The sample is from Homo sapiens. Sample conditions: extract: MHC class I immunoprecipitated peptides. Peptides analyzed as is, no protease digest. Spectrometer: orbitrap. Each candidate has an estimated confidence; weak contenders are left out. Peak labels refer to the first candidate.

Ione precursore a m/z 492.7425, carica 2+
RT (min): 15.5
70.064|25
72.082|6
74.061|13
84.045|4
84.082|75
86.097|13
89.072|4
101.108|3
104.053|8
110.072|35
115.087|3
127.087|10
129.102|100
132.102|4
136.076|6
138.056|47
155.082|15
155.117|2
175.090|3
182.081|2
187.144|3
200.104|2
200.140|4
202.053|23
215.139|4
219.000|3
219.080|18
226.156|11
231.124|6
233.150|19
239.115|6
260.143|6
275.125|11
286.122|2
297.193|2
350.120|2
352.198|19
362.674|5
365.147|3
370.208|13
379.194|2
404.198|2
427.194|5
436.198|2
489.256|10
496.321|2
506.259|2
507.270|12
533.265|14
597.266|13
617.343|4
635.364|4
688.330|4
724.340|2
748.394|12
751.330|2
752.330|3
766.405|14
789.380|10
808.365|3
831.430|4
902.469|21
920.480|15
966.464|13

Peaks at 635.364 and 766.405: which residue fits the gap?
Measured gap 131.041 versus residue mass 131.040: a match to methionine (M).

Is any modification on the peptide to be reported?
Yep: oxidation on M2.

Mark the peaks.
immonium T = 74.061, immonium K-17 = 84.082, immonium L/I = 86.097, immonium K = 101.108, immonium M = 104.053, immonium H = 110.072, y1 = 132.102, b2-64 = 155.082, y2-18 = 215.139, b2 = 219.080, y2 = 233.150, b3-64 = 286.122, b3 = 350.120, y3-18 = 352.198, y3 = 370.208, b7^2 = 427.194, y4-18 = 489.256, y4 = 507.270, b5-18 = 597.266, y5 = 635.364, a6 = 724.340, y6-18 = 748.394, b6 = 752.330, y6 = 766.405, b7-64 = 789.380

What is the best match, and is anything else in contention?
AM[Oxidation]MKHHTL
Confidence in the match: 99%
Runners-up: none close

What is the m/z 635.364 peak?
m/z 635.364 is identified as y5, representing the last 5 residues (KHHTL), charge 1+.

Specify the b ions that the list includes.
b2, b3, b6 and b7.